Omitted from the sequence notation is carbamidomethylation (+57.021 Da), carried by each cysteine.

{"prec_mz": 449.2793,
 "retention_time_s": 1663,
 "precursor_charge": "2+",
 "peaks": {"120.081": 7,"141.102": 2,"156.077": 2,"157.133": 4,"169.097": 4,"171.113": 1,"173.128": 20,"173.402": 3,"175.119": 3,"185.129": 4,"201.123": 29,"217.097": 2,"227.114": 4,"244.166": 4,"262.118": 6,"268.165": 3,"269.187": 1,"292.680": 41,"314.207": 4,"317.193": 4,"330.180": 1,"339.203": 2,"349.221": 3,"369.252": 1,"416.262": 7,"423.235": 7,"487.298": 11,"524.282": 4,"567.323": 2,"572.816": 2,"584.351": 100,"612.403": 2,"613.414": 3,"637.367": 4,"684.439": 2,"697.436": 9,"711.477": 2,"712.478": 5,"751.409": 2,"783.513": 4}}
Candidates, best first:
1. SLIPAVAAR 0.99
PTMs: none; Elemental formula: C40H72N12O11; Calculated monoisotopic mass: 896.5444 Da; Precursor error: -0.3 ppm; Share of listed intensity explained: 77%; Species: Ferrimicrobium acidiphilum; Observed mass: 896.544 Da; Residues whose order the peaks leave open: S1-L2
Peak labels: y_1 (175.119), y_3 (317.193), y_4 (416.262), y_5 (487.298), y_6 (584.351), y_6(2+) (292.680), y_7 (697.436), y_7(2+) (349.221), b_2 (201.123), b_3 (314.207), y_6-NH3 (567.323), a_2 (173.128), int. PA-CO (141.102), int. PA (169.097), int. AV (171.113), int. PAV (268.165), int. PAVA (339.203)

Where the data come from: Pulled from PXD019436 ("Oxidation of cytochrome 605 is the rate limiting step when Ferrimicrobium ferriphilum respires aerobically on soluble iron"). Organism(s): Ferrimicrobium acidiphilum DSM 19497. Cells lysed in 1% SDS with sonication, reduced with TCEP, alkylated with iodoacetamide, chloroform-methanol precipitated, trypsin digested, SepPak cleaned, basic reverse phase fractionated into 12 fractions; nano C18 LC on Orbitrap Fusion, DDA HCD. Sample details: strain: DSM 19497; material: cells. The protease here was trypsin. Setup: Orbitrap Fusion, HCD.